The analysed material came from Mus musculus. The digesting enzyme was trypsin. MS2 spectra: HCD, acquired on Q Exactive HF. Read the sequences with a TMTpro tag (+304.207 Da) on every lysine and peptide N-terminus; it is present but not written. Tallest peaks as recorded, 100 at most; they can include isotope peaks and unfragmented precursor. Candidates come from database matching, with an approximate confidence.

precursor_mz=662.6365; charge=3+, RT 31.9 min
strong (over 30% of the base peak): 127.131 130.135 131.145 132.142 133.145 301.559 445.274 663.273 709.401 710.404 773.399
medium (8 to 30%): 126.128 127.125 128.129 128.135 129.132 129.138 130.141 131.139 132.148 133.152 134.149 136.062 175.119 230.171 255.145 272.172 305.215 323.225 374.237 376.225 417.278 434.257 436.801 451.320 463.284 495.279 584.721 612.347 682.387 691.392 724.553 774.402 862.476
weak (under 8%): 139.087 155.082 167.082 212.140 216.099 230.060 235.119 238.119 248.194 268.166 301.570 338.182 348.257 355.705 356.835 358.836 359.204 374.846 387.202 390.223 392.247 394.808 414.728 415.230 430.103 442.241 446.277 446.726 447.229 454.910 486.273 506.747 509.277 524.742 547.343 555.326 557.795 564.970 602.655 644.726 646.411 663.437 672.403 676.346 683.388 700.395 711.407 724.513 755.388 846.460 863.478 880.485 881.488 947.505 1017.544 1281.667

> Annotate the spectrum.
126.13 [reporter] | 127.13 [reporter] | 127.13 [reporter] | 128.13 [reporter] | 128.14 [reporter] | 129.13 [reporter] | 129.14 [reporter] | 130.14 [reporter] | 130.14 [reporter] | 131.14 [reporter] | 131.15 [reporter] | 132.14 [reporter] | 132.15 [reporter] | 133.15 [reporter] | 133.15 [reporter] | 134.15 [reporter] | 175.12 [y(1)] | 255.15 [y(2)-NH3] | 268.17 [internal PGL] | 272.17 [y(2)] | 305.22 [intact tag] | 359.20 [y(3)] | 387.20 [y(7)²⁺] | 392.25 [b(1)] | 442.24 [y(4)-CH4SO] | 445.27 [b(2)-H2O] | 446.28 [b(2)-H2O iso1] | 446.73 [y(8)-H2O²⁺] | 447.23 [y(8)-H2O²⁺ iso1] | 463.28 [b(2)] | 555.33 [y(5)-CH4SO] | 612.35 [y(6)-CH4SO] | 676.35 [y(6)] | 700.40 [b(5)-H3PO4] | 709.40 [y(7)-CH4SO] | 710.40 [y(7)-CH4SO iso1] | 711.41 [y(7)-CH4SO iso2] | 755.39 [y(7)-H2O] | 773.40 [y(7)] | 774.40 [y(7) iso1] | 846.46 [y(8)-CH4SO]

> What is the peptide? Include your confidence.
SAPAS[+79.9663]PT[+79.9663]HPGLM[+15.9949]SPR
ID confidence: 90%
Not ruled out: S[+79.9663]APASPT[+79.9663]HPGLM[+15.9949]SPR, 10%

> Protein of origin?
Forkhead box protein K1 (Foxk1, P42128), residues 402 to 416.

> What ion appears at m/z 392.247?
At m/z 392.247 the ion is b(1), which denotes the first residue (S), charge 1+.

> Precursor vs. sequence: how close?
The mass error is +3.7 ppm, as the calculated m/z is 662.6341.

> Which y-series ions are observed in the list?
y1, y2, y3, y6 and y7.